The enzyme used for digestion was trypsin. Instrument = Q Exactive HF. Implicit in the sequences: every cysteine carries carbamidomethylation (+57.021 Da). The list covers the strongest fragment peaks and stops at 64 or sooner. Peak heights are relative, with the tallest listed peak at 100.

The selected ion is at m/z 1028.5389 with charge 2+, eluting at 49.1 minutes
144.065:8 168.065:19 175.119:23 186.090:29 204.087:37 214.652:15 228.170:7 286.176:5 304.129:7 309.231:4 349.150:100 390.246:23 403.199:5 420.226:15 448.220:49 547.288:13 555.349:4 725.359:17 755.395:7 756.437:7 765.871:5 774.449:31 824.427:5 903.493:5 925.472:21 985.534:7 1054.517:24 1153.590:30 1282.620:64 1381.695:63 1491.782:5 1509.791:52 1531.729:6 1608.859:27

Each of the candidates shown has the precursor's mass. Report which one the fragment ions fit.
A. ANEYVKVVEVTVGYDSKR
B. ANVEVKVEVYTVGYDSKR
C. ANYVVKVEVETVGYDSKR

Chosen: C (ANYVVKVEVETVGYDSKR). The matched b and y ions number 8 for A, 6 for B and 18 for C.

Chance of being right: 99%
Assignments:
y(1)	175.12
y(3)	390.25
y(6)	725.36
y(7)	824.43
y(8)	925.47
y(9)	1054.52
y(10)	1153.59
y(11)	1282.62
y(12)	1381.70
y(13)	1509.79
y(13)^2	755.40
y(14)	1608.86
b(2)	186.09
b(3)	349.15
b(4)	448.22
b(5)	547.29
b(7)	774.45
b(8)	903.49
y(13)-18	1491.78
b(7)-18	756.44
b(9)-17	985.53
a(4)	420.23
internal VK	228.17